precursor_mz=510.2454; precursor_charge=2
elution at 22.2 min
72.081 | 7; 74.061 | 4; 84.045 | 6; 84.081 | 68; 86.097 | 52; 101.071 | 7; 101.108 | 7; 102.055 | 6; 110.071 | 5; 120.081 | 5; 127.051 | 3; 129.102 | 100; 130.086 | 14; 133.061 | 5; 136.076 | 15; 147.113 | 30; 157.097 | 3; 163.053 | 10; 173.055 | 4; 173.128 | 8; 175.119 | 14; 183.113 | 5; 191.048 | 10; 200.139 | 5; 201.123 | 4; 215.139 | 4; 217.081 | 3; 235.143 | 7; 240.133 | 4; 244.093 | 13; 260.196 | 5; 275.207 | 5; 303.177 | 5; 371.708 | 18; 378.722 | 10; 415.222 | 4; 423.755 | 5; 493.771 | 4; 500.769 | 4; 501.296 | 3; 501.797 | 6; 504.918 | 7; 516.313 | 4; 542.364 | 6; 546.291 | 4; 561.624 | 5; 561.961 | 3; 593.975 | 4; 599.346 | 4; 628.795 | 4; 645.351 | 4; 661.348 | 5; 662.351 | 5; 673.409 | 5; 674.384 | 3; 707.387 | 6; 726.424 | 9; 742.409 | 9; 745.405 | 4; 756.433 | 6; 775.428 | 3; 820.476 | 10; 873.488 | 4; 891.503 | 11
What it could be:
* SCSPELQQK (99%)
Mods: none
Elemental formula: C41H70N12O16S
Calculated monoisotopic mass: 1018.4753 Da
Explained intensity: 56%
Cleavages seen: 5 of 8
From protein: Carbonyl reductase [NADPH] 1 (CBR1, P16152)
Protein positions: 149-157
Measured neutral mass: 1018.476 Da
Order not shown by the fragments: S1-C2, L6-Q8
Labelled peaks:
72.081 | 7 (n/a); 74.061 | 4 (n/a); 84.045 | 6 (immonium E-H2O); 84.081 | 68 (immonium K-NH3); 86.097 | 52 (immonium L/I); 101.071 | 7 (immonium Q); 101.108 | 7 (immonium K); 102.055 | 6 (immonium E); 110.071 | 5 (n/a); 120.081 | 5 (n/a); 127.051 | 3 (n/a); 129.102 | 100 (y1-H2O); 130.086 | 14 (y1-NH3); 133.061 | 5 (n/a); 136.076 | 15 (n/a); 147.113 | 30 (y1); 157.097 | 3 (n/a); 163.053 | 10 (a2); 173.055 | 4 (n/a); 173.128 | 8 (n/a); 175.119 | 14 (n/a); 183.113 | 5 (n/a); 191.048 | 10 (b2); 200.139 | 5 (n/a); 201.123 | 4 (n/a); 215.139 | 4 (n/a); 217.081 | 3 (n/a); 235.143 | 7 (n/a); 240.133 | 4 (n/a); 244.093 | 13 (n/a); 260.196 | 5 (n/a); 275.207 | 5 (n/a); 303.177 | 5 (n/a); 371.708 | 18 (y6++); 378.722 | 10 (n/a); 415.222 | 4 (y7++); 423.755 | 5 (n/a); 493.771 | 4 (n/a); 500.769 | 4 (n/a); 501.296 | 3 (n/a); 501.797 | 6 (n/a); 504.918 | 7 (n/a); 516.313 | 4 (y4); 542.364 | 6 (n/a); 546.291 | 4 (n/a); 561.624 | 5 (n/a); 561.961 | 3 (n/a); 593.975 | 4 (n/a); 599.346 | 4 (n/a); 628.795 | 4 (n/a); 645.351 | 4 (y5); 661.348 | 5 (n/a); 662.351 | 5 (n/a); 673.409 | 5 (n/a); 674.384 | 3 (n/a); 707.387 | 6 (n/a); 726.424 | 9 (n/a); 742.409 | 9 (y6); 745.405 | 4 (n/a); 756.433 | 6 (n/a); 775.428 | 3 (n/a); 820.476 | 10 (n/a); 873.488 | 4 (n/a); 891.503 | 11 (n/a)

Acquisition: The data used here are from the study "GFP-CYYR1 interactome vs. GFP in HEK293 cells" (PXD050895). Taxon: Homo sapiens. Digestion of the proteins employed trypsin. The measurements used Q Exactive HF-X as the mass spectrometer and HCD for fragmentation.